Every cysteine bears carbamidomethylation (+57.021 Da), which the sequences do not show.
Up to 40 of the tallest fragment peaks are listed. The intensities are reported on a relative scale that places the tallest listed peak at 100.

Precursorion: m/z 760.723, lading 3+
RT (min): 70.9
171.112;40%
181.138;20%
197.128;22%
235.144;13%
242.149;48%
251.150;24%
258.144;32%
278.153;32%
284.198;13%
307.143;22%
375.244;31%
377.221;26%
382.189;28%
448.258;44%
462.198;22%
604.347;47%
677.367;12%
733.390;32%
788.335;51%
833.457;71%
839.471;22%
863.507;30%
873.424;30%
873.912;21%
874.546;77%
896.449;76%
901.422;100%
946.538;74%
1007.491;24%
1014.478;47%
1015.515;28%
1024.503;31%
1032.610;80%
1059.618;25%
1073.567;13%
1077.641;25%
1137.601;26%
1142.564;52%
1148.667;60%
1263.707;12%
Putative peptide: MLHYQDLLQLQYEGVAVMK with an M+1 precursor
Probability correct: 0.90
Other contenders: none close
Modifications: none; Elemental formula: C103H163N25O29S2; Explained intensity: 40%; Bond coverage: 11 of 18; Protein: Ras GTPase-activating-like protein IQGAP1 (IQGAP1, P46940); Location: 1616-1634; Organism: Homo sapiens; Measured neutral mass: 2279.147 Da (M+1 peak); Residues the ladder does not order: M1-H3, Y4-D6, L8-Q9, G14-V15, M18-K19
Ion assignments: 278.153: y2; 377.221: y3; 382.189: b3; 448.258: y4; 604.347: y6; 733.390: y7; 788.335: b6; 873.424: a7; 896.449: y8; 901.422: b7; 1007.491: y9-NH3; 1024.503: y9; 1137.601: y10; 1142.564: b9

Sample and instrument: Source species: Homo sapiens. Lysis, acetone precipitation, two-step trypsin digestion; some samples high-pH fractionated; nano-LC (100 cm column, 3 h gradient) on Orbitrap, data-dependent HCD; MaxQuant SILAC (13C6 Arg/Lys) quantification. The sample: strain: HCA2-hTert; material: primary fibroblasts; genotype: ATG7 knockout; treatment: heavy SILAC labeling (13C6 Arg, 13C6 Lys); time: 2 days of labeling; medium: SILAC MEM with 15% dialyzed FBS; setting: confluent quiescent culture. Dissociation method: HCD.